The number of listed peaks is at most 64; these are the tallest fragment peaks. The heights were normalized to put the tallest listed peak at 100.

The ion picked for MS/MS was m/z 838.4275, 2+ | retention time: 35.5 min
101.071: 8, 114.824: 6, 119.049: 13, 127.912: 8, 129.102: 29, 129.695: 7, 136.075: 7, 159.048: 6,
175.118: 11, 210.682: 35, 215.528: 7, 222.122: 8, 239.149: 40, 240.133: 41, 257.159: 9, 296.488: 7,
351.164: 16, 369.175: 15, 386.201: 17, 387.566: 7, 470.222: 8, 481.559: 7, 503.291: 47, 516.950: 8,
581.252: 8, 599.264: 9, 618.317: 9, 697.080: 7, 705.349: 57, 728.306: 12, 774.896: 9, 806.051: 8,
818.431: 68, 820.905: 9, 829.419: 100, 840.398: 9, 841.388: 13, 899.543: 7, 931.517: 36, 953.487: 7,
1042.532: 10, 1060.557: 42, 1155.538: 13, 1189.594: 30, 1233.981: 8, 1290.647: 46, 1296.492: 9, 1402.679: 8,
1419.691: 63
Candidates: {"QKETEEILSDSGLAR": 0.99}
Monoisotopic mass: 1674.8424 Da; Intensity explained: 74%; Bonds covered: 10 of 14; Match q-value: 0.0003; Neutral mass: 1674.840 Da; Stretches of unproven order: Q1-K2, S11-A14
Fragment annotation:
101.071: 8 <a1>, 114.824: 6 <?>, 119.049: 13 <?>, 127.912: 8 <?>, 129.102: 29 <?>, 129.695: 7 <?>, 136.075: 7 <?>, 159.048: 6 <?>,
175.118: 11 <y1>, 210.682: 35 <?>, 215.528: 7 <?>, 222.122: 8 <?>, 239.149: 40 <b2-18>, 240.133: 41 <b2-17>, 257.159: 9 <b2>, 296.488: 7 <?>,
351.164: 16 <?>, 369.175: 15 <b3-17>, 386.201: 17 <b3>, 387.566: 7 <?>, 470.222: 8 <b4-17>, 481.559: 7 <?>, 503.291: 47 <y5>, 516.950: 8 <?>,
581.252: 8 <?>, 599.264: 9 <b5-17>, 618.317: 9 <y6>, 697.080: 7 <?>, 705.349: 57 <y7>, 728.306: 12 <b6-17>, 774.896: 9 <?>, 806.051: 8 <?>,
818.431: 68 <y8>, 820.905: 9 <?>, 829.419: 100 <parent-18^2>, 840.398: 9 <b7-18>, 841.388: 13 <b7-17>, 899.543: 7 <?>, 931.517: 36 <y9>, 953.487: 7 <b8-18>,
1042.532: 10 <?>, 1060.557: 42 <y10>, 1155.538: 13 <b10-18>, 1189.594: 30 <y11>, 1233.981: 8 <?>, 1290.647: 46 <y12>, 1296.492: 9 <?>, 1402.679: 8 <?>,
1419.691: 63 <y13>

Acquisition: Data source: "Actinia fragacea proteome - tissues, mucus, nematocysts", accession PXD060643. The sample was obtained from Actinia fragacea. Experimental condition: extract: SDT buffer protein extract, trypsin digest. The proteins were cleaved with trypsin. Measured on Q Exactive HF.